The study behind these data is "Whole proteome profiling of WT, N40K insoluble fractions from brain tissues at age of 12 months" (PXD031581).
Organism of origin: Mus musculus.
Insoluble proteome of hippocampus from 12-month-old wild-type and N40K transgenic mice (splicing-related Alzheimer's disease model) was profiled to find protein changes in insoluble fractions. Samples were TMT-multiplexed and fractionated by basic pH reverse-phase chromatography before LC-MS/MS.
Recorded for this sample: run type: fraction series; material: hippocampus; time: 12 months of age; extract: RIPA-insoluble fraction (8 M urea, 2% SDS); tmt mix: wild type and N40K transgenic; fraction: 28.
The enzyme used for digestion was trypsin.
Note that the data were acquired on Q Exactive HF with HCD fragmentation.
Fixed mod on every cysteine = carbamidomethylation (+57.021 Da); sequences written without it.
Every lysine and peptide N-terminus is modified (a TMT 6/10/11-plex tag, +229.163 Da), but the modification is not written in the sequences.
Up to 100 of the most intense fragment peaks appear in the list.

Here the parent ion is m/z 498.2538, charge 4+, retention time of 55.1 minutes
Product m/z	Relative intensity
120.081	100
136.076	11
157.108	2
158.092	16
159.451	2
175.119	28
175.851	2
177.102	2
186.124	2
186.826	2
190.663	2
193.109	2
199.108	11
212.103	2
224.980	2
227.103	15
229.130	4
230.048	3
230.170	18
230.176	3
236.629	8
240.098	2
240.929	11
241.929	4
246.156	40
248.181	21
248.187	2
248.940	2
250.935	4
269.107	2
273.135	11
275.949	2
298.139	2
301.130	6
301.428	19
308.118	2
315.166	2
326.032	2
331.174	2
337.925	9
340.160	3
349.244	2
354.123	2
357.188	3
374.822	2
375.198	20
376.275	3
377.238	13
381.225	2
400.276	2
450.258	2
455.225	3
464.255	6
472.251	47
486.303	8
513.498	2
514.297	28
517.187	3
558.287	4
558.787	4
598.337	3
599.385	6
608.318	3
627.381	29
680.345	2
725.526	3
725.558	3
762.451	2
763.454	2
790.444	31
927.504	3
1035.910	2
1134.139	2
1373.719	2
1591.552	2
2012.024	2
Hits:
#1 FHIYHMGQAGFPEAR [99%]
Chemical formula: C89[13C]4H133N24[15N]O22S
Precursor mass error: -1.1 ppm
Backbone bonds with an ion: 10 of 14
Source protein: G protein-coupled receptor kinase 6 (Grk6, O70293)
Protein's organism: Mus musculus
Order not shown by the fragments: M6-G7, Q8-F11
Peaks accounted for:
175.119 → y1
246.156 → y2
375.198 → y3
472.251 → y4
236.629 → y4(2+)
377.238 → b1
514.297 → b2
627.381 → b3
790.444 → b4
927.504 → b5
464.255 → b5(2+)
558.287 → b7(2+)
157.108 → y1-H2O
158.092 → y1-NH3
229.130 → y2-NH3
357.188 → y3-H2O
455.225 → y4-NH3
349.244 → a1
486.303 → a2
599.385 → a3
762.451 → a4
199.108 → internal PE-CO
227.103 → internal PE
269.107 → internal HM
273.135 → internal YH-CO
298.139 → internal PEA
301.130 → internal YH
120.081 → immonium F
136.076 → immonium Y
230.170 → intact tag
558.787 → b7(2+) iso1